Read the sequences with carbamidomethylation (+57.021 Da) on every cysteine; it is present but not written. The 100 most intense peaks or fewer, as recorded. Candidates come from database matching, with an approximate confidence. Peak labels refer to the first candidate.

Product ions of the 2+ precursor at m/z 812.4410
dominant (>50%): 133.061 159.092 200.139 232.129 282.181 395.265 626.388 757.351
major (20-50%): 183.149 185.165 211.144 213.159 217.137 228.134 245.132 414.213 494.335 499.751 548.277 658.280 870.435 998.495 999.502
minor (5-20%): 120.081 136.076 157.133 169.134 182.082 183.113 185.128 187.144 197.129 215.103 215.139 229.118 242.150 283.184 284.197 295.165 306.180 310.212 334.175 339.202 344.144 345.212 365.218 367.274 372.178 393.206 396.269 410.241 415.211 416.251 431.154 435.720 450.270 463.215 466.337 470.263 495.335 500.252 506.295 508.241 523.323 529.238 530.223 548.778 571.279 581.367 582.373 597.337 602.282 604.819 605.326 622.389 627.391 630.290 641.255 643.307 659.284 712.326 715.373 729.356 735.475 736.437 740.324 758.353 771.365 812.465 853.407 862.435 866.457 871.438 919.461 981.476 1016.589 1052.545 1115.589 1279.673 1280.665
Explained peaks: 133.061 y_1 +N; 232.129 y_2 +V; 345.212 y_3 +L; 416.251 y_4 +A; 626.388 y_6 +PL; 228.134 b_2 +NL; 414.213 b_3 +W; 529.238 b_4 +D; 658.280 b_5 +E; 757.351 b_6 +V; 870.435 b_7 +I; 998.495 b_8 +Q; 1279.673 b_11 +PLA; 215.103 y_2-17; 641.255 b_5-17; 740.324 b_6-17; 853.407 b_7-17; 981.476 b_8-17; 200.139 a_2; 630.290 a_5; 729.356 a_6; 282.181 int PLA; 284.197 int ALV; 339.202 int IQP; 344.144 int DEV; 395.265 int PLAL; 410.241 int QPLA; 431.154 int WDE; 470.263 int EVIQ; 494.335 int PLALV; 530.223 int WDEV; 159.092 imm. W; 283.184 int PLA M+1; 396.269 int PLAL M+1; 495.335 int PLALV M+1; 627.391 y_6 M+1; 659.284 b_5 M+1; 758.353 b_6 M+1; 871.438 b_7 M+1; 999.502 b_8 M+1
Putative peptide: NLWDEVIQPLALVN
Match confidence: almost certain, 99%
Other contenders: none
PTMs: none; Share of listed intensity explained: 56%; Cleavages seen: 11 of 13; Neutral mass: 1622.867 Da; Specificity: one end was not made by the enzyme; Order not shown by the fragments: N1-L2, P9-L10

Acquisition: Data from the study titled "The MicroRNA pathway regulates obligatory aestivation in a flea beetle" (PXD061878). This one is from Psylliodes chrysocephalus. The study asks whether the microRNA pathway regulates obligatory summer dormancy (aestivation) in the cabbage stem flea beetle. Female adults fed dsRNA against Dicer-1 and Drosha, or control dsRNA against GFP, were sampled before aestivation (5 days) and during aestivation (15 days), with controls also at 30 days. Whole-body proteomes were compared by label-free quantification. Sample conditions: material: whole body, adult females (pool of 4). Protease for the digest: trypsin. Measured on Q Exactive (HCD).